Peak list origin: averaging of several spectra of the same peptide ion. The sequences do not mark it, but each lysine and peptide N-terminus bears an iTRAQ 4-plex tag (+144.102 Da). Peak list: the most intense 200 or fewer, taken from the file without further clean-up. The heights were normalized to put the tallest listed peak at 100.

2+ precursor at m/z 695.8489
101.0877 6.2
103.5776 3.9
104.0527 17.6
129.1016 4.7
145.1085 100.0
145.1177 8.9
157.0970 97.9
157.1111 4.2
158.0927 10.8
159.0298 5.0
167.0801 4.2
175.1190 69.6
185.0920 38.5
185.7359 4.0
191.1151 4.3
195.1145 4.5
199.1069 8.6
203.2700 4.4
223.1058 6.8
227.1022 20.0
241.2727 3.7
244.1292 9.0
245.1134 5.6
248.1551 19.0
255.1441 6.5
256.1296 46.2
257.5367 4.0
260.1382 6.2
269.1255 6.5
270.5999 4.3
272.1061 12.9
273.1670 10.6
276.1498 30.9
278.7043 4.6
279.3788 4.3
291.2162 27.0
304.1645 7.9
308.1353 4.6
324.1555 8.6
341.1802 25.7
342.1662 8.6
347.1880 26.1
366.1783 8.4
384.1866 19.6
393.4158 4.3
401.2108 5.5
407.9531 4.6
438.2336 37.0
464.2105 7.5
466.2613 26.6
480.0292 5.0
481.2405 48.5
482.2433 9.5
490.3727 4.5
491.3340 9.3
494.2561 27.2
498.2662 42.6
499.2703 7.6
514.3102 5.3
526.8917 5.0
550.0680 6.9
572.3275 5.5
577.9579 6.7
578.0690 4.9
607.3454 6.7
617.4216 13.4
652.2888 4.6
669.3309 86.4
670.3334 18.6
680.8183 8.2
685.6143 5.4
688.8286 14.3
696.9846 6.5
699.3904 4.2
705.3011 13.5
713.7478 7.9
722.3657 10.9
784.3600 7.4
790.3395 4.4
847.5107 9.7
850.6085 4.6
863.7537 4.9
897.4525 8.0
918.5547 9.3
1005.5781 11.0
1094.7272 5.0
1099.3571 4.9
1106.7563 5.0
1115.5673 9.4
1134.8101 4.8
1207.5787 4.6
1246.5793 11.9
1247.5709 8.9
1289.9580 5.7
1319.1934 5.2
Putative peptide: MAFLDGNPPER
Assignment confidence: 99%
Explained intensity: 48%; Backbone bonds with an ion: 9 of 10; From protein: 15-cis-phytoene desaturase, chloroplastic/chromoplastic (PDS, Q07356); Species: Arabidopsis thaliana; Stretches of unproven order: G6-N7
Ions assigned:
m/z 104.0527: imm(M)
m/z 145.1085: cleaved tag
m/z 157.1111: y1-H2O
m/z 158.0927: y1-NH3
m/z 175.1190: y1
m/z 248.1551: a1
m/z 269.1255: int. GNP
m/z 276.1498: b1
m/z 304.1645: y2
m/z 324.1555: int. PPE
m/z 347.1880: b2
m/z 366.1783: int. GNPP
m/z 384.1866: y3-NH3
m/z 401.2108: y3
m/z 466.2613: a3
m/z 481.2405: y4-NH3
m/z 482.2433: y4-NH3 M+1
m/z 494.2561: b3
m/z 498.2662: y4
m/z 499.2703: y4 M+1
m/z 607.3454: b4
m/z 669.3309: y6
m/z 670.3334: y6 M+1
m/z 722.3657: b5
m/z 784.3600: y7
m/z 897.4525: y8
m/z 1115.5673: y10

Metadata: Sample species: Arabidopsis thaliana. Fragmentation type: HCD.